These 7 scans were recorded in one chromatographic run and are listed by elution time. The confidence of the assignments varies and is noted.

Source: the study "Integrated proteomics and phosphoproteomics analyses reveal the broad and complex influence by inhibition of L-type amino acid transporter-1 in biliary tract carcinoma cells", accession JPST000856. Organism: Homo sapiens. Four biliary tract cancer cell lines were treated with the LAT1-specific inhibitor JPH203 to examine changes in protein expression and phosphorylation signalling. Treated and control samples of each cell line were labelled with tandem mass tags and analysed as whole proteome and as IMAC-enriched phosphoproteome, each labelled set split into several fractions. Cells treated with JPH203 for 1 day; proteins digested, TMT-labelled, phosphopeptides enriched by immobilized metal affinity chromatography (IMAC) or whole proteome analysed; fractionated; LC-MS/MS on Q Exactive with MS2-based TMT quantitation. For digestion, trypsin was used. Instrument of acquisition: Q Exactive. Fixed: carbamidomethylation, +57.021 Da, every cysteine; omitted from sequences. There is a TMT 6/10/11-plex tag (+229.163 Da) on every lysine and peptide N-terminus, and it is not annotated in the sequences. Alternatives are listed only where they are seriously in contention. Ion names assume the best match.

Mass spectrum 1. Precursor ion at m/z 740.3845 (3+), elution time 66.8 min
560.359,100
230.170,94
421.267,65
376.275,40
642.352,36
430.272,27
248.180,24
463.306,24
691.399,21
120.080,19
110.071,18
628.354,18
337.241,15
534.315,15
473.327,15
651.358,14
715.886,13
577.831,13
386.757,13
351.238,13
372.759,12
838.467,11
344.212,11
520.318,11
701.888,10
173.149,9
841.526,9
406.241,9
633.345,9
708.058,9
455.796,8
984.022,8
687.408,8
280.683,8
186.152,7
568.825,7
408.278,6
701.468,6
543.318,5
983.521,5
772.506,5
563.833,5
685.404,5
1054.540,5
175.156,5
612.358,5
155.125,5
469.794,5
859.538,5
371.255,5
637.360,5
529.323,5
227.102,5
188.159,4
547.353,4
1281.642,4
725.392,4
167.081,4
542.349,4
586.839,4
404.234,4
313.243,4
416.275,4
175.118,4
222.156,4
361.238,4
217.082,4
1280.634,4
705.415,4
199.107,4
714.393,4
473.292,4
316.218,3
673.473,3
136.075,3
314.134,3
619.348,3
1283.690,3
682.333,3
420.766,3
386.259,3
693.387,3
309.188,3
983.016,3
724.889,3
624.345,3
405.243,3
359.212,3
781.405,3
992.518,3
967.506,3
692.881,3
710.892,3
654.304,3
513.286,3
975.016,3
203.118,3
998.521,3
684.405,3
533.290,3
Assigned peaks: 376.275 y1 +K, 463.306 y2 +S, 560.359 y3 +P, 280.683 y3++, 691.399 y4 +M, 838.467 y5 +F, 967.506 y6 +E, 344.212 b1 +N, 701.468 b2 +K, 351.238 b2++, 772.506 b3 +A, 386.757 b3++, 859.538 b4 +S, 430.272 b4++, 543.318 b6++ +PQ(+0.98), 542.349 y3-H2O, 841.526 b4-H2O, 421.267 b4-H2O++, 469.794 b5-H2O++, 534.315 b6-H2O++, 577.831 b7-H3PO4++, 1283.690 b8-H3PO4, 642.352 b8-H3PO4++, 682.333 b8-H2O++, 715.886 b9-H3PO4++, 781.405 b10-H3PO4++, 316.218 a1, 673.473 a2, 199.107 internal PQ(+0.98)-CO, 227.102 internal PQ(+0.98), 314.134 internal SPQ(+0.98), 120.080 imm(F), 230.170 intact tag
ID: NKASPQ(+0.98)S(+79.97)EFMPSK
ID confidence: very likely, 90%
Mods: deamidation on Q6 and phosphorylation on S7
Calculated mass: 2218.1314 Da

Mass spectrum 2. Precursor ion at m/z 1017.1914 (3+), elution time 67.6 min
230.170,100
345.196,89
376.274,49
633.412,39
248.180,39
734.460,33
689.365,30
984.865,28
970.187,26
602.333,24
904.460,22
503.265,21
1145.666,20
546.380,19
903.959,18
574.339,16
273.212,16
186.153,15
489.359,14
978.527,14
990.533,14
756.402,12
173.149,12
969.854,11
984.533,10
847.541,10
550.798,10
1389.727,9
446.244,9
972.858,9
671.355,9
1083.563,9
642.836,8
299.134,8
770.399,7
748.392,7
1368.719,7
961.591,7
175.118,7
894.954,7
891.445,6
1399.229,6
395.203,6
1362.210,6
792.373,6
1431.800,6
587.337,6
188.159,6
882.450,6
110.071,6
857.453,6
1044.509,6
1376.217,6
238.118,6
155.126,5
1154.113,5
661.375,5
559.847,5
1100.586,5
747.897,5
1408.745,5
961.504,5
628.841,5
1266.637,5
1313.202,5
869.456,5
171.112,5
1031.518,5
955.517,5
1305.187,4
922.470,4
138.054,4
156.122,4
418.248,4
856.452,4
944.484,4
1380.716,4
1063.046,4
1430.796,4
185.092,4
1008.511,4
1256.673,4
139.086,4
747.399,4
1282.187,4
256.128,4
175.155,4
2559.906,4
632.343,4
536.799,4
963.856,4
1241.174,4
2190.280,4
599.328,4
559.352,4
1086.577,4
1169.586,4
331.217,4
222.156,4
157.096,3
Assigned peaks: 376.274 y1 +K, 489.359 y2 +L, 546.380 y3 +G, 633.412 y4 +S, 734.460 y5 +T, 847.541 y6 +L, 961.591 y7 +N, 1145.666 y9 +PS, 1430.796 y12 +PTS, 345.196 b1 +N(+0.98), 446.244 b2 +T, 503.265 b3 +G, 602.333 b4 +V, 689.365 b5 +S, 857.453 b7 +PA, 944.484 b8 +S, 1100.586 b9 +R, 550.798 b9++, 599.328 b10++ +P, 642.836 b11++ +S, 671.355 b5-H2O, 1083.563 b9-NH3, 903.959 b17-H3PO4++, 418.248 a2, 574.339 a4, 984.533 parent-H3PO4+++, 157.096 internal GV, 171.112 internal GL, 185.092 internal SP, 238.118 internal SPA-H2O, 256.128 internal SPA, 299.134 internal PSN, 230.170 intact tag, 904.460 b17-H3PO4++ M+1, 984.865 parent-H3PO4+++ M+1, 1431.800 y12 M+1
ID: N(+0.98)TGVSPASRPSPGT(+79.97)PTSPSNLTSGLK
ID confidence: very likely, 90%
Mods: deamidation on N1 and phosphorylation on T14
Calculated mass: 3048.5535 Da

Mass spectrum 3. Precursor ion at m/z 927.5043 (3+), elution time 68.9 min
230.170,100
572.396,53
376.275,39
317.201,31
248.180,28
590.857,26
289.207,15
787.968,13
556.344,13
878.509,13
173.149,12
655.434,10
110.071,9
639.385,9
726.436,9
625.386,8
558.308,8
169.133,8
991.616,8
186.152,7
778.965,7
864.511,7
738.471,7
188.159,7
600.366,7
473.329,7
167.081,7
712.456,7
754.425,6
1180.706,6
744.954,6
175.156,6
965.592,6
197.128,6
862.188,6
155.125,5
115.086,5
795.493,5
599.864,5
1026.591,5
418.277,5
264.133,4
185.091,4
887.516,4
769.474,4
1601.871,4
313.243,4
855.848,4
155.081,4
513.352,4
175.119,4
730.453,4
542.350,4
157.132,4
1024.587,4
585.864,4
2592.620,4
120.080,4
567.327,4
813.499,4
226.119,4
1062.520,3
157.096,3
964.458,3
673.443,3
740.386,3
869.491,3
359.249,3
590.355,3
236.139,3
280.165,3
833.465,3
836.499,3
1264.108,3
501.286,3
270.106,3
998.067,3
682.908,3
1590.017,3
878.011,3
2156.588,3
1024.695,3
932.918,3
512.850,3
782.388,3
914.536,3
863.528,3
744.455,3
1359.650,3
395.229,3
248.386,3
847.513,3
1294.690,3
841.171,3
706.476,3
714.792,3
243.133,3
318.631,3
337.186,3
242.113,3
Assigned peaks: 376.275 y1 +K, 572.396 y3 +PV, 673.443 y4 +T, 317.201 b1 +S, 501.286 b3 +PS, 558.308 b4 +G, 754.425 b6 +PV, 556.344 b7++ +K, 359.249 y1-NH3, 655.434 y4-H2O, 813.499 y6-H3PO4, 1180.706 b8-H3PO4, 590.857 b8-H3PO4++, 639.385 b9-H3PO4++, 744.455 b11-H3PO4++, 787.968 b12-H3PO4++, 836.499 b13-H3PO4++, 914.536 b15-H3PO4++, 289.207 a1, 726.436 a6, 242.113 internal PSG, 395.229 internal PPLS, 795.493 internal PSGPVK, 230.170 intact tag, 744.954 b11-H3PO4++ M+1
ID: SPSGPVKS(+79.97)PPLSPVGT(+79.97)TPVK via the M+1 peak
ID confidence: likely, 65%
Runners-up: SPSGPVKS(+79.97)PPLSPVGTT(+79.97)PVK via the M+1 peak [long shot, 35%]

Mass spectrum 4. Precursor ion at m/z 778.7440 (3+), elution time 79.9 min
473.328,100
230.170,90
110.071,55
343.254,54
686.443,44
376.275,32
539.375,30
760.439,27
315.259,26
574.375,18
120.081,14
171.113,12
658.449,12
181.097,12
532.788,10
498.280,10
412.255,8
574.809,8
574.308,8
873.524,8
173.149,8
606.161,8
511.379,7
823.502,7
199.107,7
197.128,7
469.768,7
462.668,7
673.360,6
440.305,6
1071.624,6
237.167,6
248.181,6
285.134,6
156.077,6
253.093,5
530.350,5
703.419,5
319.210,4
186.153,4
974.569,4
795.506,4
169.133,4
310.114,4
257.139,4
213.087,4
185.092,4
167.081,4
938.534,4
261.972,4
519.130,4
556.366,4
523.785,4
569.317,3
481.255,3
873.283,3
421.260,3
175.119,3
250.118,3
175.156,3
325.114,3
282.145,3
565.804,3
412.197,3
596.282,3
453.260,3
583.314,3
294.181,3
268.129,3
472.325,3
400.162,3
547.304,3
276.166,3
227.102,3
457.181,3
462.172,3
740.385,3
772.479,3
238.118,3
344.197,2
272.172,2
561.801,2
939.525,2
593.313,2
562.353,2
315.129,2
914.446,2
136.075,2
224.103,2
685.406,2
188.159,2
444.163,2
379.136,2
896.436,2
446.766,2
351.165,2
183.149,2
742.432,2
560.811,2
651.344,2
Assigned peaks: 376.275 y1 +K, 473.328 y2 +P, 237.167 y2++, 574.375 y3 +T, 703.419 y4 +E, 760.439 y5 +G, 873.524 y6 +L, 974.569 y7 +T, 1071.624 y8 +P, 343.254 b1 +I, 440.305 b2 +P, 539.375 b3 +V, 686.443 b4 +F, 823.502 b5 +H, 412.255 b5++, 938.534 b6 +N(+0.98), 469.768 b6++, 498.280 b7++ +G, 556.366 y3-H2O, 685.406 y4-H2O, 742.432 y5-H2O, 532.788 b8-H3PO4++, 583.314 b9-H3PO4++, 315.259 a1, 511.379 a3, 658.449 a4, 795.506 a5, 169.133 internal PV-CO, 171.113 internal LG, 181.097 internal TP-H2O, 197.128 internal PV, 199.107 internal TP, 253.093 internal HN(+0.98), 257.139 internal FH-CO, 285.134 internal FH, 310.114 internal HN(+0.98)G, 344.197 internal PVF, 400.162 internal FHN(+0.98), 457.181 internal FHN(+0.98)G, 481.255 internal PVFH, 596.282 internal PVFHN(+0.98), 110.071 imm(H), 120.081 imm(F), 230.170 intact tag
ID: IPVFHN(+0.98)GS(+79.97)TPTLGETPK
ID confidence: very likely, 90%
Mods: deamidation on N6 and phosphorylation on S8
Calculated mass: 2333.2074 Da

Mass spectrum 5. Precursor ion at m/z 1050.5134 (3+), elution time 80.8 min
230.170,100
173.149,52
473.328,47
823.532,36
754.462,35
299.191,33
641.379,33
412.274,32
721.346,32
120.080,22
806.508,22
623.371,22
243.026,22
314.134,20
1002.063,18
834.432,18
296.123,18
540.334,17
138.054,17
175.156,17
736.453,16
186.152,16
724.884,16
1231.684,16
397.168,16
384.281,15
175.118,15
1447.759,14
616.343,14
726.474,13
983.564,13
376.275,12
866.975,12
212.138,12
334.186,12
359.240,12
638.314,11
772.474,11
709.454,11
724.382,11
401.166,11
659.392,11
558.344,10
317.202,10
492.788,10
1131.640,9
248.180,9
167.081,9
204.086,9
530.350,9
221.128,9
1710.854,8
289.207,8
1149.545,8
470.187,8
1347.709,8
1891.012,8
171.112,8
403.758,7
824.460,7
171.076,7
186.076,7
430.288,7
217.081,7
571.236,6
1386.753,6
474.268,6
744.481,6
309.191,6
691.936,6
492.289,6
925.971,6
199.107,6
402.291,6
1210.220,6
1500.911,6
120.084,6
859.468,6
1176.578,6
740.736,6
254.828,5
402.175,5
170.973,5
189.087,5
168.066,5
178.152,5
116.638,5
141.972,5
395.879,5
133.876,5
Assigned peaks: 376.275 y1 +K, 473.328 y2 +P, 726.474 y4 +PR, 823.532 y5 +P, 412.274 y5++, 983.564 y6 +C, 492.289 y6++, 1231.684 y8 +TF, 616.343 y8++, 1447.759 y10 +TD, 724.382 y10++, 1149.545 y18++, 397.168 b1 +S(+79.97), 638.314 b3 +LQ, 709.454 y4-NH3, 806.508 y5-NH3, 403.758 y5-NH3++, 540.334 b3-H3PO4, 641.379 b4-H3PO4, 721.346 b4-H2O, 754.462 b5-H3PO4, 834.432 b5-H2O, 296.123 internal PTD-H2O, 314.134 internal PTD, 401.166 internal PTDS, 120.080 imm(F), 230.170 intact tag, 724.884 y10++ M+1
ID: S(+79.97)LQTLPTDSSTFDTDTFCPPRPK
ID confidence: likely, 75%
Runners-up: SLQTLPT(+79.97)DSSTFDTDTFCPPRPK [long shot, 5%]; SLQTLPTDS(+79.97)STFDTDTFCPPRPK [long shot, 5%]

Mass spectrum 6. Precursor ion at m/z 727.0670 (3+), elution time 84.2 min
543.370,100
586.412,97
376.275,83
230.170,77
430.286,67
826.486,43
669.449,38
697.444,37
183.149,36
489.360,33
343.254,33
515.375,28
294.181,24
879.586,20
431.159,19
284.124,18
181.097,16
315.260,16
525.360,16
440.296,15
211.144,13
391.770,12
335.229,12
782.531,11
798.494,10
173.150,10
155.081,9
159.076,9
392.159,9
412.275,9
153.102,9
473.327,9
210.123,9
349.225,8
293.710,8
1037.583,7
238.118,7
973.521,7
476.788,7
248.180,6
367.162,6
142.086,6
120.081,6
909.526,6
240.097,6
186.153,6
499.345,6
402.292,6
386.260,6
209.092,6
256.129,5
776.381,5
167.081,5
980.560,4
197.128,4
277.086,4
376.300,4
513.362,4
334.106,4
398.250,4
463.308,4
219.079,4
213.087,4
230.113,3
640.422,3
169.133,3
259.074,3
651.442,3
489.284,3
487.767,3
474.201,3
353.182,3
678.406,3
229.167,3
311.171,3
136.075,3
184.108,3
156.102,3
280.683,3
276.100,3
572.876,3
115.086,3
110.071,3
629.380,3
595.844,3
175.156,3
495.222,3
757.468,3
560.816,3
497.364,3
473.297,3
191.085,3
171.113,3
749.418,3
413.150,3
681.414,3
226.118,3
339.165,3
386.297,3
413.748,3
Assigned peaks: 376.275 y1 +K, 489.360 y2 +L, 586.412 y3 +P, 293.710 y3++, 489.284 y6++ +PIT(+79.97), 343.254 b1 +I, 430.286 b2 +S, 543.370 b3 +L, 640.422 b4 +P, 697.444 b5 +G, 826.486 b6 +Q(+0.98), 973.521 b7 +M(+15.99), 669.449 y4-H3PO4, 749.418 y4-H2O, 335.229 y4-H3PO4++, 782.531 y5-H3PO4, 391.770 y5-H3PO4++, 879.586 y6-H3PO4, 440.296 y6-H3PO4++, 412.275 b2-H2O, 525.360 b3-H2O, 909.526 b7-CH4SO, 980.560 b8-CH4SO, 1037.583 b9-CH4SO, 315.260 a1, 402.292 a2, 515.375 a3, 798.494 a6, 155.081 internal PG, 159.076 internal GT, 183.149 internal LP-CO, 191.085 internal M(+15.99)A-CO, 211.144 internal LP, 219.079 internal M(+15.99)A, 230.113 internal AGT, 238.118 internal GTP-H2O, 256.129 internal GTP, 276.100 internal M(+15.99)AG, 277.086 internal Q(+0.98)M(+15.99), 284.124 internal PGQ(+0.98), 334.106 internal GQ(+0.98)M(+15.99), 392.159 internal PIT(+79.97), 431.159 internal PGQ(+0.98)M(+15.99), 230.170 intact tag
ID: ISLPGQ(+0.98)M(+15.99)AGTPIT(+79.97)PLK
ID confidence: very likely, 90%
Mods: deamidation on Q6, oxidation on M7 and phosphorylation on T13
Calculated mass: 2178.1777 Da

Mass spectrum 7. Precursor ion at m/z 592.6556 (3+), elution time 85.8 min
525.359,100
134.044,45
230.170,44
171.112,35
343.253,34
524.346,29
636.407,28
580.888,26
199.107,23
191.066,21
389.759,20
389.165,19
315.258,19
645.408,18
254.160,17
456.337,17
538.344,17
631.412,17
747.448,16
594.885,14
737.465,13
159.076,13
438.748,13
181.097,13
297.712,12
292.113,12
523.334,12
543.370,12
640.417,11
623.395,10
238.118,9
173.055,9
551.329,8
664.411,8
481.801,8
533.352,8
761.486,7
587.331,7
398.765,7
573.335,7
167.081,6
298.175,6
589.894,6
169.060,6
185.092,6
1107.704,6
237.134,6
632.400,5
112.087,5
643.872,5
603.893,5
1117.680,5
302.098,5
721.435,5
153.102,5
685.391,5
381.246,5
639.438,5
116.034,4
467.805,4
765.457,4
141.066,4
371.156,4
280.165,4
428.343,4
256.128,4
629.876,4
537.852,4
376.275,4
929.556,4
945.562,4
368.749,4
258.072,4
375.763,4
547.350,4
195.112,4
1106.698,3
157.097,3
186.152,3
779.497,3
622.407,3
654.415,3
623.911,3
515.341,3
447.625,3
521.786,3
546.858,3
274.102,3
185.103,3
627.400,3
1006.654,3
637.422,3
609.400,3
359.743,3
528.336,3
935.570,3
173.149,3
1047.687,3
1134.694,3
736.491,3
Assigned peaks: 134.044 y1 +D, 191.066 y2 +G, 292.113 y3 +T, 389.165 y4 +P, 343.253 b1 +L, 456.337 b2 +L, 438.748 b5++ +S(+79.97)PR, 587.331 b8++ +PSL, 643.872 b9++ +L, 116.034 y1-H2O, 173.055 y2-H2O, 274.102 y3-H2O, 371.156 y4-H2O, 525.359 b3-H3PO4, 622.407 b4-H3PO4, 389.759 b5-H3PO4++, 481.801 b7-H3PO4++, 521.786 b7-H2O++, 538.344 b8-H3PO4++, 594.885 b9-H3PO4++, 645.408 b10-H3PO4++, 685.391 b10-H2O++, 315.258 a1, 428.343 a2, 141.066 internal TG-H2O, 157.097 internal PS-CO, 159.076 internal TG, 167.081 internal PS-H2O, 171.112 internal TP-CO, 181.097 internal TP-H2O, 185.092 internal PS, 199.107 internal TP, 238.118 internal PTG-H2O, 254.160 internal PR, 256.128 internal PTG, 280.165 internal PSL-H2O, 298.175 internal PSL, 551.329 internal PRPSL, 664.411 internal PRPSLL, 112.087 imm(R-NH3), 230.170 intact tag
ID: LLS(+79.97)PRPSLLTPTGD
ID confidence: toss-up, 55%
Runners-up: LLSPRPS(+79.97)LLTPTGD [toss-up, 45%]